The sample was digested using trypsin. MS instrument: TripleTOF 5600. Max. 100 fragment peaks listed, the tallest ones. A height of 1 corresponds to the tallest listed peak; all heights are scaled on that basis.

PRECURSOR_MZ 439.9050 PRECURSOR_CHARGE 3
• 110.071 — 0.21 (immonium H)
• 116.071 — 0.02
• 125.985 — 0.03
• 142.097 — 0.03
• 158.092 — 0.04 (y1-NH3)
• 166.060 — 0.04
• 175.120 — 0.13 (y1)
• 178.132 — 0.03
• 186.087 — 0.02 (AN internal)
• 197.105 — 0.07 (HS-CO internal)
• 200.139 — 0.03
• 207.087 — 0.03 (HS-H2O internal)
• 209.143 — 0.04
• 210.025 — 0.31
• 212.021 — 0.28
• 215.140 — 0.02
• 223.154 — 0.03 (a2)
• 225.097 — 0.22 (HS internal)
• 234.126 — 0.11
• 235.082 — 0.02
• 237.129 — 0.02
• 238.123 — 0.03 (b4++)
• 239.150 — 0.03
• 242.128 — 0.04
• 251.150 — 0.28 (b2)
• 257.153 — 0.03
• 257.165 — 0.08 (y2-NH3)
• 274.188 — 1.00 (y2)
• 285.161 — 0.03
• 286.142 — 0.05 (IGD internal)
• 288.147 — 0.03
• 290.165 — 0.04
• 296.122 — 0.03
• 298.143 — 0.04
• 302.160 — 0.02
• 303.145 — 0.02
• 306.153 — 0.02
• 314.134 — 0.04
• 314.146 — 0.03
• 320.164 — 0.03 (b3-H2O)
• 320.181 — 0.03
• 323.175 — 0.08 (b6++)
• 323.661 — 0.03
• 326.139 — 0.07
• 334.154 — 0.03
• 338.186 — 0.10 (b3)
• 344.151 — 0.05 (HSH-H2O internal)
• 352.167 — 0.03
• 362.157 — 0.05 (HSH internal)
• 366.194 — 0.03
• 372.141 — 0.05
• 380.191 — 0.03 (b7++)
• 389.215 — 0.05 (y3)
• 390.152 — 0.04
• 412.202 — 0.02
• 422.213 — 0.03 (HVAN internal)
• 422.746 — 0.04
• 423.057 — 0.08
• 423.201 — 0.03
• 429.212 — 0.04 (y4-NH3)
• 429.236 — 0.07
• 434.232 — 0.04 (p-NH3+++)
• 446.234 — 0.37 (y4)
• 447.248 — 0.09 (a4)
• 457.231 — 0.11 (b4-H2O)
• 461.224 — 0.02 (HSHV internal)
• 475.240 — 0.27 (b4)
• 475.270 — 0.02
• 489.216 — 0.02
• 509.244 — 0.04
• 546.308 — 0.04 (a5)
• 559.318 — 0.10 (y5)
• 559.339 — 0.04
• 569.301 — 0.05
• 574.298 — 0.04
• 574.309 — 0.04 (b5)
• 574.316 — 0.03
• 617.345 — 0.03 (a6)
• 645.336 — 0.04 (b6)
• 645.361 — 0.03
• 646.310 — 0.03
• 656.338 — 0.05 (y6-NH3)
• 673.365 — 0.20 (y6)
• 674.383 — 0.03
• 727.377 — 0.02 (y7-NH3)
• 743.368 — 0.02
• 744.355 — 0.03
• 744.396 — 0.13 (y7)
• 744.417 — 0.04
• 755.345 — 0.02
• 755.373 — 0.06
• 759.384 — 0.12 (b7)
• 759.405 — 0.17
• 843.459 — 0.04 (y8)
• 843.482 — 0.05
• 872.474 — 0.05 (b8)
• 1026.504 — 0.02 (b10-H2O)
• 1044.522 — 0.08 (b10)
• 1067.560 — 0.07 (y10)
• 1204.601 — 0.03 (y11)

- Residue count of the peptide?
  It has 12 residues.

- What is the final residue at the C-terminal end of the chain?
  R (arginine).

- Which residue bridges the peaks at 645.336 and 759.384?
  The step is 114.048; asparagine (N) has residue mass 114.043 and matches it.

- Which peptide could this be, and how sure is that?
  LHSHVANIGDVR, 99%

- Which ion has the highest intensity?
  At m/z 274.188: y2, corresponding to the last 2 residues (VR), charge 1+.